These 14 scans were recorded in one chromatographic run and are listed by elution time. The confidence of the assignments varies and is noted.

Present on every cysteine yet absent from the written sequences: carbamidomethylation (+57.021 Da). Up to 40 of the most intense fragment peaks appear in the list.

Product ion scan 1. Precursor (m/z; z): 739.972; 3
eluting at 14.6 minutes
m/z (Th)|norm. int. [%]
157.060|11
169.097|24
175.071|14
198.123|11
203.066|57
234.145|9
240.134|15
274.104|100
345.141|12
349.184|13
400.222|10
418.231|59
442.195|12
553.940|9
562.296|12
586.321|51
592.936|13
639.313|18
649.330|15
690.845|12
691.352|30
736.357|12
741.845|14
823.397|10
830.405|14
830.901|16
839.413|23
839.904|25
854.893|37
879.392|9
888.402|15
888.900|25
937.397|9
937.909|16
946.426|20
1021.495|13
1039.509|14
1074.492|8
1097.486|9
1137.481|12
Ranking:
1) SDAAPAASDS(ph)KPSS(ph)AEPAPSSK (35%)
2) SDAAPAAS(ph)DSKPSS(ph)AEPAPSSK (30%)
3) SDAAPAASDS(ph)KPS(ph)SAEPAPSSK (15%)
4) SDAAPAAS(ph)DSKPS(ph)SAEPAPSSK (10%)
Protein's organism: Mus musculus
Neutral mass: 2216.894 Da
Explained peaks for the first candidate: 234.145 y2, 418.231 y4, 586.321 y6, 1137.481 y11, 937.397 y18++, 203.066 b2, 274.104 b3, 345.141 b4, 442.195 b5, 400.222 y4-H2O, 349.184 y7-H2O++, 1039.509 y11-H3PO4, 888.402 y18-H3PO4++, 175.071 a2, 169.097 internal-AP, 240.134 internal-AAP, 888.900 y18-H3PO4++ M+1

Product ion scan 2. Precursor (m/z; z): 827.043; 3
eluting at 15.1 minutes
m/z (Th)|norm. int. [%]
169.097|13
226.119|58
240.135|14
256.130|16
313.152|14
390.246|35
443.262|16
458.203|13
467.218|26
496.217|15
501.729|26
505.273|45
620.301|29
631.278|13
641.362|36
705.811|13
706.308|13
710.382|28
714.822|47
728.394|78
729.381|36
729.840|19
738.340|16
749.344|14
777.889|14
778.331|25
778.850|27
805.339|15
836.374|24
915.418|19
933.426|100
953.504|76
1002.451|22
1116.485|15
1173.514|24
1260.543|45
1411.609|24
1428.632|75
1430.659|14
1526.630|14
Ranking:
1) KLAAGAESPQPASGNS(ph)PSEDDRSK (99%)
Modifications: phosphorylation on S16
Molecular formula: C97H160N31O43P
Protein's organism: Mus musculus
Neutral mass: 2478.107 Da
Explained peaks: 390.246 y3, 505.273 y4, 620.301 y5, 749.344 y6, 836.374 y7, 933.426 y8, 467.218 y8++, 641.362 b7, 728.394 b8, 953.504 b10, 915.418 y8-H2O, 1002.451 y9-H3PO4, 501.729 y9-H3PO4++, 1116.485 y10-H3PO4, 1173.514 y11-H3PO4, 1260.543 y12-H3PO4, 1428.632 y14-H3PO4, 714.822 y14-H3PO4++, 778.850 y15-H3PO4++, 710.382 b8-H2O, 169.097 internal-PA, 226.119 internal-PQ, 256.130 internal-PAS, 313.152 internal-SPQ

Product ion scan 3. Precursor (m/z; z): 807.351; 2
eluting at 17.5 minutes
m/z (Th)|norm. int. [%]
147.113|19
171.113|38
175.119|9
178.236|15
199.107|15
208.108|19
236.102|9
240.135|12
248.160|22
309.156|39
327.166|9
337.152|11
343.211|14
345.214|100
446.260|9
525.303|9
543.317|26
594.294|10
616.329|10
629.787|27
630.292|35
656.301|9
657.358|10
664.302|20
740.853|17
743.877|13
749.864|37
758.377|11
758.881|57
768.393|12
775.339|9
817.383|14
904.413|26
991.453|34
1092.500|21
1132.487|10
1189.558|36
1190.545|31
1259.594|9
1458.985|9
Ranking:
1) LGSS(ph)PTSSCNPTPTK (90%)
2) LGS(ph)SPTSSCNPTPTK (5%)
Modifications: phosphorylation on S4
Molecular formula: C62H105N18O28PS
Protein's organism: Mus musculus
Neutral mass: 1612.687 Da
Explained peaks for the first candidate: 147.113 y1, 248.160 y2, 345.214 y3, 446.260 y4, 543.317 y5, 657.358 y6, 817.383 y7, 904.413 y8, 991.453 y9, 1092.500 y10, 1189.558 y11, 171.113 b2, 525.303 y5-H2O, 629.787 y12-H3PO4++, 240.135 b3-H2O, 327.166 b4-H3PO4, 199.107 internal-PT, 630.292 y12-H3PO4++ M+1

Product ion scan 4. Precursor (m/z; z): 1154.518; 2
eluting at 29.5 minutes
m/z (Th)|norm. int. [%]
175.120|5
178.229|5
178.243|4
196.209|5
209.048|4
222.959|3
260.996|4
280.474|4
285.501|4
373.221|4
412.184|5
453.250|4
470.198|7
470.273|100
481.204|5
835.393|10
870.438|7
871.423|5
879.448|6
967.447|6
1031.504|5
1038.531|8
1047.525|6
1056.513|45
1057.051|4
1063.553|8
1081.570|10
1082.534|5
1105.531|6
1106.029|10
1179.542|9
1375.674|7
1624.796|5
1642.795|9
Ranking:
1) VPSAPGQES(ph)PVPDTKST(ph)PPTR (45%)
2) VPSAPGQES(ph)PVPDTKS(ph)TPPTR (10%)
3) VPS(ph)APGQESPVPDTKST(ph)PPTR (10%)
4) VPSAPGQES(ph)PVPDT(ph)KSTPPTR (10%)
Neutral mass: 2307.021 Da
Explained peaks for the first candidate: 175.120 y1, 373.221 y3, 470.273 y4, 1179.542 y10, 1375.674 y12, 453.250 y4-NH3, 1081.570 y10-H3PO4, 835.393 b9-H3PO4, 1105.531 parent-H3PO4++, 412.184 internal-PGQE, 1106.029 parent-H3PO4++ M+1

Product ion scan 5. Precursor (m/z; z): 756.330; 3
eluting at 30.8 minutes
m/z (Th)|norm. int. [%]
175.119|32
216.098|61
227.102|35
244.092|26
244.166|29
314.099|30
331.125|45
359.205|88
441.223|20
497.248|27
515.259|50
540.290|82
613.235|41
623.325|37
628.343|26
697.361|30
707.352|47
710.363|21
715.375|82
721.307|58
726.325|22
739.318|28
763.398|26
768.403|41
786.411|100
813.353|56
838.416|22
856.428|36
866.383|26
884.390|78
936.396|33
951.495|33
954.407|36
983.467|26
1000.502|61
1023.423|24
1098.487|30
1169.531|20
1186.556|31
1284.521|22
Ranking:
1) RQSS(ph)VTSQSQDVASLSS(ph)PSR (55%)
2) RQS(ph)SVTSQSQDVASLSS(ph)PSR (35%)
3) RQSS(ph)VTSQSQDVASLS(ph)SPSR (5%)
Protein's organism: Mus musculus
Neutral mass: 2265.968 Da
Explained peaks for the first candidate: 175.119 y1, 359.205 y3, 613.235 y5, 726.325 y6, 813.353 y7, 884.390 y8, 983.467 y9, 1098.487 y10, 739.318 b6, 954.407 b8, 1284.521 b11, 515.259 y5-H3PO4, 628.343 y6-H3PO4, 715.375 y7-H3PO4, 786.411 y8-H3PO4, 866.383 y8-H2O, 1000.502 y10-H3PO4, 441.223 b4-H3PO4, 540.290 b5-H3PO4, 856.428 b8-H3PO4, 936.396 b8-H2O, 1023.423 b9-H2O, 1186.556 b11-H3PO4, 216.098 internal-QS, 244.092 internal-QD, 331.125 internal-SQD

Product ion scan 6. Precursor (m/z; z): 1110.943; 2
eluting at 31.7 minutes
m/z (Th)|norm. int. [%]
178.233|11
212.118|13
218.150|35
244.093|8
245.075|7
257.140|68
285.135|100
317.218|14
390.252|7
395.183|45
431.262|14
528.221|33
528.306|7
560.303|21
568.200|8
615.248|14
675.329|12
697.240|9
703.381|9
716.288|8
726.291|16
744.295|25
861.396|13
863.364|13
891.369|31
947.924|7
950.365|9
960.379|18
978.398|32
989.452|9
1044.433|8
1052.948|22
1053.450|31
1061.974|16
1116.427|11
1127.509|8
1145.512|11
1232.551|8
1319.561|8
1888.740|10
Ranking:
1) HFQDSEFSS(ph)SQGEDENVAK (50%)
2) HFQDSEFSSS(ph)QGEDENVAK (45%)
Protein's organism: Mus musculus
Neutral mass: 2219.871 Da
Explained peaks for the first candidate: 218.150 y2, 317.218 y3, 431.262 y4, 560.303 y5, 675.329 y6, 861.396 y8, 989.452 y9, 285.135 b2, 528.221 b4, 615.248 b5, 744.295 b6, 891.369 b7, 978.398 b8, 1145.512 y11-H3PO4, 395.183 b3-H2O, 726.291 b6-H2O, 960.379 b8-H2O, 257.140 a2, 863.364 a7, 244.093 internal-QD, 245.075 internal-ED

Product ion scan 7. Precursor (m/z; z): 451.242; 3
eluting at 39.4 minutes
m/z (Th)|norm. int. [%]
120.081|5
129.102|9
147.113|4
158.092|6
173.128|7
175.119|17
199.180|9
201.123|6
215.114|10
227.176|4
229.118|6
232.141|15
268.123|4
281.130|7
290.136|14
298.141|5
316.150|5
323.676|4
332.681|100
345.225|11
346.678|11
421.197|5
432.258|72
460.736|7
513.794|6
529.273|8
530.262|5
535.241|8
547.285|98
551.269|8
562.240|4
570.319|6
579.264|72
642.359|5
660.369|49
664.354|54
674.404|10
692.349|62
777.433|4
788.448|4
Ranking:
1) LQTHPSLGSQAGR (90%)
Modifications: none
Molecular formula: C56H94N20O19
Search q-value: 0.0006
Protein's organism: Mus musculus
Neutral mass: 1350.704 Da
Explained peaks: 175.119 y1, 232.141 y2, 664.354 b6, 332.681 b6++, 777.433 b7, 158.092 y1-NH3, 215.114 y2-NH3, 547.285 y11-NH3++, 323.676 b6-H2O++

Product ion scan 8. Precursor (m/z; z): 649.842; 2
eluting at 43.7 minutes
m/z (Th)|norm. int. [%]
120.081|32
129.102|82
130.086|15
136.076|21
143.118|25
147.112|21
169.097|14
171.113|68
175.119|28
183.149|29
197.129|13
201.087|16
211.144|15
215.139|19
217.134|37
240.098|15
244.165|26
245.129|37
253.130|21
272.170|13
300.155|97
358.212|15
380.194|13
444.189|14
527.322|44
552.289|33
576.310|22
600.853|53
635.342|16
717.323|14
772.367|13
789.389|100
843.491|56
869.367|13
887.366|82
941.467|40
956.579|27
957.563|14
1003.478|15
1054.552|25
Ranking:
1) FPISTTKIS(ph)PK (65%)
2) FPISTT(ph)KISPK (20%)
3) FPIST(ph)TKISPK (10%)
Protein's organism: Mus musculus
Neutral mass: 1297.669 Da
Explained peaks for the first candidate: 147.112 y1, 244.165 y2, 941.467 y8, 1054.552 y9, 576.310 y10++, 245.129 b2, 358.212 b3, 129.102 y1-H2O, 130.086 y1-NH3, 843.491 y8-H3PO4, 956.579 y9-H3PO4, 527.322 y10-H3PO4++, 217.134 a2, 600.853 parent-H3PO4++, 120.081 F immonium

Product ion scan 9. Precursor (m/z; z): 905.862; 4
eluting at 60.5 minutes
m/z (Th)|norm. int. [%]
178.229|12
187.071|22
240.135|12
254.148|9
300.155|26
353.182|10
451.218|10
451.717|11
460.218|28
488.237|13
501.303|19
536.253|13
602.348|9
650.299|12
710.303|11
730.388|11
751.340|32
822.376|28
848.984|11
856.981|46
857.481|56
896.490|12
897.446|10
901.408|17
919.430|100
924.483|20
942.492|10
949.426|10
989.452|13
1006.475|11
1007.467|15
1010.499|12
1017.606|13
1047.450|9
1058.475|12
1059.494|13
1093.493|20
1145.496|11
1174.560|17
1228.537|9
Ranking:
1) EGILADCEKETCS(ph)PVS(ph)EGEEFSSPATNTCGAK (50%)
2) EGILADCEKET(ph)CS(ph)PVSEGEEFSSPATNTCGAK (30%)
3) EGILADCEKET(ph)CSPVS(ph)EGEEFSSPATNTCGAK (5%)
Protein's organism: Mus musculus
Neutral mass: 3619.419 Da
Explained peaks for the first candidate: 536.253 y5, 650.299 y6, 751.340 y7, 822.376 y8, 919.430 y9, 460.218 y9++, 1093.493 y11, 187.071 b2, 300.155 b3, 488.237 internal-EKET

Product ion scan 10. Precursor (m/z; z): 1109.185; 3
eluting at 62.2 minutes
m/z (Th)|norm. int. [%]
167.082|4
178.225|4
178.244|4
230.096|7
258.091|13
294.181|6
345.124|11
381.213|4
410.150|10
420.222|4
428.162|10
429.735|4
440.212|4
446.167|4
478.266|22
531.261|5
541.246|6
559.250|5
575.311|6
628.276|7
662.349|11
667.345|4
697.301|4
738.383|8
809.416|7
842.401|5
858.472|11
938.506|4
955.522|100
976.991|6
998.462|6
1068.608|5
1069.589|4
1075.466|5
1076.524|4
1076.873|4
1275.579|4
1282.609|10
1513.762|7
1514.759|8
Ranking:
1) IS(ph)PCSTLTSSTASPPASSPCSTLPPVSTNAAAK (25%)
2) ISPCSTLTSSTAS(ph)PPASSPCSTLPPVSTNAAAK (25%)
3) ISPCS(ph)TLTSSTASPPASSPCSTLPPVSTNAAAK (10%)
4) ISPCSTLTSS(ph)TASPPASSPCSTLPPVSTNAAAK (5%)
Neutral mass: 3324.533 Da
Explained peaks for the first candidate: 575.311 y6, 662.349 y7, 381.213 y8++, 858.472 y9, 429.735 y9++, 955.522 y10, 478.266 y10++, 1068.608 y11, 1513.762 y15, 976.991 y20++, 938.506 y10-NH3, 628.276 b6-H3PO4, 842.401 b8-H3PO4, 1275.579 b13-H3PO4, 1076.524 parent-H3PO4+++, 230.096 internal-PC-CO, 258.091 internal-PC, 294.181 internal-PPV, 345.124 internal-PCS, 440.212 internal-PPASS, 1514.759 y15 M+1

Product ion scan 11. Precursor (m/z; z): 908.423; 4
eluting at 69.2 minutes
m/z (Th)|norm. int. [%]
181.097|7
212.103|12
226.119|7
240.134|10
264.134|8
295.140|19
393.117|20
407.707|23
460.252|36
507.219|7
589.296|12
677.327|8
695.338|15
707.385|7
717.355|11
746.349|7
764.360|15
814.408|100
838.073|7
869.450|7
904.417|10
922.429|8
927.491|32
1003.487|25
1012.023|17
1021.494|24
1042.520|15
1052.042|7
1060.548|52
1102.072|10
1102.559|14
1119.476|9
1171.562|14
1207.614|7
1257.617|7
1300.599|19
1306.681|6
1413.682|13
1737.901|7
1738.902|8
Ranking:
1) EKS(ph)PPDQSAVPNT(ph)PPSTPVKLEEDLPQEPTSR (85%)
2) EKSPPDQS(ph)AVPNT(ph)PPSTPVKLEEDLPQEPTSR (15%)
Modifications: phosphorylation on S3 and phosphorylation on T13
Molecular formula: C149H242N40O61P2
Protein's organism: Mus musculus
Neutral mass: 3629.663 Da
Explained peaks for the first candidate: 460.252 y4, 589.296 y5, 717.355 y6, 814.408 y7, 407.707 y7++, 927.491 y8, 1042.520 y9, 1171.562 y10, 1300.599 y11, 1413.682 y12, 1737.901 y15, 869.450 y15++, 1012.023 y18++, 1060.548 y19++, 838.073 y22+++, 1119.476 b10, 1052.042 y19-NH3++, 1102.072 y20-H3PO4++, 1207.614 y22-H3PO4++, 240.134 b2-H2O, 764.360 b7-H3PO4, 922.429 b9-H3PO4, 1021.494 b10-H3PO4, 212.103 internal-PN, 226.119 internal-PQ, 393.117 internal-PNT(ph), 1738.902 y15 M+1

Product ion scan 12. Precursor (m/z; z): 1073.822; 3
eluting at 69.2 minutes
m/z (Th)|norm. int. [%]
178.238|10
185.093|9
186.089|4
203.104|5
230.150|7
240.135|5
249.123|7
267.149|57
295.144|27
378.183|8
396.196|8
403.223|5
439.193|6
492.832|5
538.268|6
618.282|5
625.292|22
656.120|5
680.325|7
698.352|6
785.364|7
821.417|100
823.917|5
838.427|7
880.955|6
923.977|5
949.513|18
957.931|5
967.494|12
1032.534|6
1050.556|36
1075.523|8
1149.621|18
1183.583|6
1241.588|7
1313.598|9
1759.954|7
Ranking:
1) FFTTGSDSESESSLS(ph)GEELVTKPVSGNYGK (55%)
2) FFTTGSDSESESS(ph)LSGEELVTKPVSGNYGK (25%)
3) FFTTGSDSESES(ph)SLSGEELVTKPVSGNYGK (10%)
Protein's organism: Mus musculus
Neutral mass: 3218.444 Da
Explained peaks for the first candidate: 538.268 y5, 625.292 y6, 821.417 y8, 949.513 y9, 1050.556 y10, 1149.621 y11, 295.144 b2, 396.196 b3, 1032.534 y10-H2O, 823.917 y16-H3PO4++, 1759.954 y17-H3PO4, 923.977 y18-H3PO4++, 967.494 y19-H3PO4++, 1075.523 y21-H3PO4++, 1183.583 y23-H3PO4++, 378.183 b3-H2O, 267.149 a2, 185.093 internal-TT-H2O, 203.104 internal-TT, 230.150 internal-TK, 249.123 internal-FT

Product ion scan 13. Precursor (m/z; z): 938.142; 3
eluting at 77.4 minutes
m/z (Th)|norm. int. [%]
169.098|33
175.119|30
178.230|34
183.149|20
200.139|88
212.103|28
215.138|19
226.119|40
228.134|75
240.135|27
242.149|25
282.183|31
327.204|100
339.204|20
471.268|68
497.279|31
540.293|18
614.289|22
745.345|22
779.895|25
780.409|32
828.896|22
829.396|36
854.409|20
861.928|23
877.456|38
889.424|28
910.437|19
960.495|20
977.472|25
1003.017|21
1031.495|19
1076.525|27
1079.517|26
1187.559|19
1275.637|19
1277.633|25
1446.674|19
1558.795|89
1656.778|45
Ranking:
1) NLVLTNGPALYPAATTSFSQKS(ph)PQAR (85%)
Modifications: phosphorylation on S22
Molecular formula: C121H195N34O41P
Protein's organism: Mus musculus
Neutral mass: 2811.404 Da
Explained peaks: 175.119 y1, 471.268 y4, 1656.778 y15, 828.896 y15++, 1079.517 y20++, 228.134 b2, 327.204 b3, 540.293 y5-H3PO4, 1558.795 y15-H3PO4, 779.895 y15-H3PO4++, 200.139 a2, 169.098 internal-PA, 215.138 internal-LT, 226.119 internal-PQ, 240.135 internal-PAA, 282.183 internal-PAL, 339.204 internal-GPAL, 829.396 y15++ M+1

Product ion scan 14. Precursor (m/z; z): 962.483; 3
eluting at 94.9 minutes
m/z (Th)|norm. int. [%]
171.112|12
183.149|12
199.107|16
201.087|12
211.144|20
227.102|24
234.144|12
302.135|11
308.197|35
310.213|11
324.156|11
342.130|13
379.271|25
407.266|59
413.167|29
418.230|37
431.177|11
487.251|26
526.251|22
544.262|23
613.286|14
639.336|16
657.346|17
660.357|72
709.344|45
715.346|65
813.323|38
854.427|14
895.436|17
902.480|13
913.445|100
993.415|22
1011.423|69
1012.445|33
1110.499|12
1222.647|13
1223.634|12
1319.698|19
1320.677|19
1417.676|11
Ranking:
1) ETEALLQSIGISPEPPLVPTPMS(ph)PSSK (90%)
Modifications: phosphorylation on S23
Molecular formula: C124H206N29O45PS
Protein's organism: Mus musculus
Neutral mass: 2884.427 Da
Explained peaks: 234.144 y2, 418.230 y4, 813.323 y7, 1011.423 y9, 1110.499 y10, 1417.676 y13, 709.344 y13++, 431.177 b4, 544.262 b5, 657.346 b6, 487.251 y5-H3PO4, 715.346 y7-H3PO4, 913.445 y9-H3PO4, 993.415 y9-H2O, 1222.647 y12-H3PO4, 1319.698 y13-H3PO4, 660.357 y13-H3PO4++, 342.130 b3-H2O, 413.167 b4-H2O, 526.251 b5-H2O, 639.336 b6-H2O, 854.427 b8-H2O, 171.112 internal-IG, 183.149 internal-PL-CO, 199.107 internal-PT, 201.087 internal-EA, 211.144 internal-PL, 227.102 internal-PE, 302.135 internal-TEA, 308.197 internal-PPL, 310.213 internal-PLV, 324.156 internal-PEP, 407.266 internal-PPLV

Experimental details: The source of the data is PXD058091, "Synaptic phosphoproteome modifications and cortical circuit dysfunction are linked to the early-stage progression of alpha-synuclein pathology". Origin (species): Mus musculus. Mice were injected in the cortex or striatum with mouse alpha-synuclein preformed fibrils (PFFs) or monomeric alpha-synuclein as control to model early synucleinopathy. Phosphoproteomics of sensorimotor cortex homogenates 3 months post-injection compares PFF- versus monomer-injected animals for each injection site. Experimental condition: strain: C57; material: sensorimotor cortex homogenate; treatment: monomeric alpha-synuclein (control); time: 3 months post-injection; extract: phosphopeptide enrichment (PolyMAC). The peptides come from proteins digested with trypsin. Fragmentation was carried out by HCD, with Orbitrap Fusion Lumos as the instrument.